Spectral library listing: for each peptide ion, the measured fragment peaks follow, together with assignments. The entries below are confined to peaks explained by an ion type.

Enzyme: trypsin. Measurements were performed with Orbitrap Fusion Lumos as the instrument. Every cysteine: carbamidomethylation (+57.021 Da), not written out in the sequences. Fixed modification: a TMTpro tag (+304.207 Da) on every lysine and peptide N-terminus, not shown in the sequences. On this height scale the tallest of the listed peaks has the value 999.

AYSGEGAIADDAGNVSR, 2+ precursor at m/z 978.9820
1596.744 32 = b14+;
1581.714 246 = y16+;
1425.684 21 = b12+;
1418.649 201 = y15+;
1400.631 17 = y15-H2O+;
1354.643 218 = b11+;
1331.619 179 = y14+;
1274.594 39 = y13+;
1239.616 131 = b10+;
1145.553 262 = y12+;
1124.589 65 = b9+;
1088.531 41 = y11+;
1053.553 121 = b8+;
1017.494 71 = y10+;
969.976 165 = prec-H2O++;
940.468 234 = b7+;
912.473 35 = a7+;
904.409 149 = y9+;
869.434 75 = b6+;
833.374 65 = y8+;
816.348 25 = y8-NH3+;
812.410 140 = b5+;
784.416 24 = a5+;
718.347 634 = y7+;
701.320 20 = y7-NH3+;
700.332 21 = y7-H2O+;
683.368 63 = b4+;
626.347 121 = b3+;
603.320 999 = y6+;
598.352 18 = a3+;
539.315 181 = b2+;
532.283 58 = y5+;
511.320 42 = a2+;
475.261 23 = y4+;
458.235 53 = y4-NH3+;
376.251 407 = b1+;
361.219 28 = y3+;
348.256 89 = a1+;
344.191 18 = y3-NH3+;
305.214 83 = cleaved tag;
262.151 41 = y2+;
245.124 34 = y2-NH3+
Confidence in the match: 99%

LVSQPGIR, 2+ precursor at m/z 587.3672
886.531 340 = b6+;
869.511 277 = b6-NH3+;
756.433 541 = y7+;
732.456 857 = b4+;
714.449 155 = b4-H2O+;
704.465 167 = a4+;
657.363 151 = y6+;
604.399 285 = b3+;
578.360 254 = prec-H2O++;
517.367 522 = b2+;
442.277 634 = y4+;
425.250 999 = y4-NH3+;
418.298 616 = b1+;
390.304 156 = a1+;
305.215 206 = cleaved tag;
271.177 90 = y2-NH3+;
268.165 82 = internal PGI;
175.119 979 = y1+
Confidence in the match: 99%

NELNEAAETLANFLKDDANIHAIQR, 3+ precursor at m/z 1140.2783
2030.103 113 = y15+;
1959.061 89 = y14+;
1845.030 108 = y13+;
1584.875 201 = y11+;
1460.741 117 = b11+;
1389.724 100 = b10+;
1371.710 125 = b10-H2O+;
1342.203 225 = b19++ isotope;
1341.693 82 = b19++;
1284.678 98 = b18++;
1276.637 201 = b9+;
1249.154 210 = b17++;
1175.578 304 = b8+;
1152.570 357 = y10+;
1134.611 502 = prec-NH3+++;
1072.096 156 = y16++;
1046.541 274 = b7+;
1037.545 592 = y9+;
980.040 170 = y14++;
975.501 418 = b6+;
922.518 999 = y8+;
904.472 254 = b5+;
851.481 148 = y7+;
849.485 137 = y12++;
792.942 166 = y11++;
775.423 289 = b4+;
661.384 372 = b3+;
624.356 531 = y5+;
548.298 440 = b2+;
487.298 426 = y4+;
419.257 264 = b1+;
416.262 178 = y3+;
305.213 104 = cleaved tag;
303.176 123 = y2+;
175.119 169 = y1+
Confidence in the match: 99%